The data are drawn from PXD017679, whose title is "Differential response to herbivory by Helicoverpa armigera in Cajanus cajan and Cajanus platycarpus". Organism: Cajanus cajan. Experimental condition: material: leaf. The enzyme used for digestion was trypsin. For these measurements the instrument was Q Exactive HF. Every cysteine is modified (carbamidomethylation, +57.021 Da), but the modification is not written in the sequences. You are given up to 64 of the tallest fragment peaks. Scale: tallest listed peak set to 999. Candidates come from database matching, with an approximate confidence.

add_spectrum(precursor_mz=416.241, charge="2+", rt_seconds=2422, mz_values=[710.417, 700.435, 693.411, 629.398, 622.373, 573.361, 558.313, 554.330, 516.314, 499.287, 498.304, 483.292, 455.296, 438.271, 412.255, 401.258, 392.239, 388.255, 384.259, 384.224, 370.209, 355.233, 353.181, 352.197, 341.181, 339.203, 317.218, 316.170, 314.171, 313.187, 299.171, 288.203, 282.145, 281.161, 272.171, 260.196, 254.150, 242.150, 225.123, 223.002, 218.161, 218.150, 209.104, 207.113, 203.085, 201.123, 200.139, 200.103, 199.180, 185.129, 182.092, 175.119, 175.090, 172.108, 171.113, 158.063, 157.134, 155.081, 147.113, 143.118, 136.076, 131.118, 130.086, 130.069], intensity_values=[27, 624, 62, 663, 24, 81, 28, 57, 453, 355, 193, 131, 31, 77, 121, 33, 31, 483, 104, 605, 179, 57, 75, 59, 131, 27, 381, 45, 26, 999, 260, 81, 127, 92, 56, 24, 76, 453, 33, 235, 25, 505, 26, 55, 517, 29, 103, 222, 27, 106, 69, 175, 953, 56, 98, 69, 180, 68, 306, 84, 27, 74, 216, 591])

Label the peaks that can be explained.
[(147.113, "y1 +K"), (218.150, "y2 +A"), (317.218, "y3 +V"), (388.255, "y4 +A"), (516.314, "y5 +Q"), (629.398, "y6 +I"), (700.435, "y7 +A"), (203.085, "b2 +MA"), (316.170, "b3 +I"), (130.086, "y1-NH3"), (200.139, "y2-H2O"), (201.123, "y2-NH3"), (499.287, "y5-NH3"), (175.090, "a2"), (143.118, "int(AV-CO)"), (157.134, "int(AI-CO)"), (171.113, "int(AV)"), (172.108, "int(QA-CO)"), (185.129, "int(AI)"), (200.103, "int(QA)"), (242.150, "int(IQ)"), (299.171, "int(QAV)"), (313.187, "int(AIQ)"), (370.209, "int(QAVA)"), (384.224, "int(AIQA)"), (412.255, "int(IQAV)")]

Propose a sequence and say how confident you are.
MAIQAVAK, probability 0.99

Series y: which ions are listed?
y1, y2, y3, y4, y5, y6 and y7.